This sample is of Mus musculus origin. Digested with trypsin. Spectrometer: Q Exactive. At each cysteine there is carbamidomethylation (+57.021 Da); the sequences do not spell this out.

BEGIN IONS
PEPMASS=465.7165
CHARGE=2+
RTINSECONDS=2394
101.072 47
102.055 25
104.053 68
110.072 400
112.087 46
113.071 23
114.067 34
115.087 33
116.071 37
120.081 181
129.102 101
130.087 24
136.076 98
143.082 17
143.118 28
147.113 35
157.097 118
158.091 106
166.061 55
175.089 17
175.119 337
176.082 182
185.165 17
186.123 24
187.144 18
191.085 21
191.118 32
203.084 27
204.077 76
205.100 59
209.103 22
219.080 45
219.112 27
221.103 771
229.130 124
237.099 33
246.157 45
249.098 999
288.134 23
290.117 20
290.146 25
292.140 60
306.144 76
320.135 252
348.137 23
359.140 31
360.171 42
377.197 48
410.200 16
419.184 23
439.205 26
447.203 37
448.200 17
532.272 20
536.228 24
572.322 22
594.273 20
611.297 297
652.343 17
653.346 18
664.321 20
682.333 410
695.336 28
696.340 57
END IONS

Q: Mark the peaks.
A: 101.072 [imm(Q)], 104.053 [imm(M)], 110.072 [imm(H)], 112.087 [imm(R-NH3)], 120.081 [imm(F)], 158.091 [y1-NH3+], 175.089 [int. MA-CO], 175.119 [y1+], 191.085 [int. SM-CO], 191.118 [int. AF-CO], 203.084 [int. MA], 209.103 [int. HA], 219.080 [int. SM], 219.112 [int. AF], 221.103 [a2+], 229.130 [y2-NH3+], 246.157 [y2+], 249.098 [b2+], 288.134 [int. AFS-H2O], 290.117 [int. SMA], 292.140 [a3+], 306.144 [int. AFS], 320.135 [b3+], 360.171 [y3-NH3+], 377.197 [y3+], 410.200 [y7++], 447.203 [y4-NH3+], 536.228 [b5-H2O+], 594.273 [y5-NH3+], 611.297 [y5+], 664.321 [y6-H2O+], 682.333 [y6+]

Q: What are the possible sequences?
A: [-17.0265]-QHAFSMAR, 99%